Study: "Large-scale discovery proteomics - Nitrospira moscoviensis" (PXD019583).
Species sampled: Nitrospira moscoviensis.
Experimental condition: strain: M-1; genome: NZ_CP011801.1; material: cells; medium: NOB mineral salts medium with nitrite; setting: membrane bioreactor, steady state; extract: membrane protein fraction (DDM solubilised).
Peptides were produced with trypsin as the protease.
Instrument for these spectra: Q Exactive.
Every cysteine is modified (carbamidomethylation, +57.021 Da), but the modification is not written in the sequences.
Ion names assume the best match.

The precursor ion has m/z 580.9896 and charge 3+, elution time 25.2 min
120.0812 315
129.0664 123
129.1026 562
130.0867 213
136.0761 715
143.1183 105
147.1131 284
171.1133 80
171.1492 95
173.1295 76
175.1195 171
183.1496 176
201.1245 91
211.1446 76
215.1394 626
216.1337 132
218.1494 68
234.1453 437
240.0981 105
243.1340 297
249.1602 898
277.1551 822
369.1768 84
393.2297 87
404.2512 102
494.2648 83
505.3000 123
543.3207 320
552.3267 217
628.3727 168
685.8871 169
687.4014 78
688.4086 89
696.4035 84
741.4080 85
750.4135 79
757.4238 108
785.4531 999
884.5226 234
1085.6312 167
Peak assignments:
  129.1026 y1-H2O
  130.0867 y1-NH3
  147.1131 y1
  215.1394 a2
  216.1337 y2-H2O
  234.1453 y2
  243.1340 b2
  404.2512 y4
  505.3000 y5
  543.3207 y10 2+
  628.3727 y12 2+
  685.8871 y13 2+
  741.4080 y14-NH3 2+
  1085.6312 y10
Sequence: IEQN[Deamidated]GLPDRLVTGLSK
Match confidence: 99%
Alternative assignments: nothing close
PTMs: deamidation on N4
Monoisotopic mass: 1739.9418 Da
Mass error: +3.0 ppm
Share of listed intensity explained: 38%
Backbone bonds with an ion: 8 of 15
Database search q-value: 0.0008
Protein match: Transcriptional regulator, MarR family (NITMOv2_3818, A0A0K2GGW6)
Precursor neutral mass: 1739.947 Da
Order not fixed by the main ion series: I1-E2, G5-L6, P7-V11, G13-L14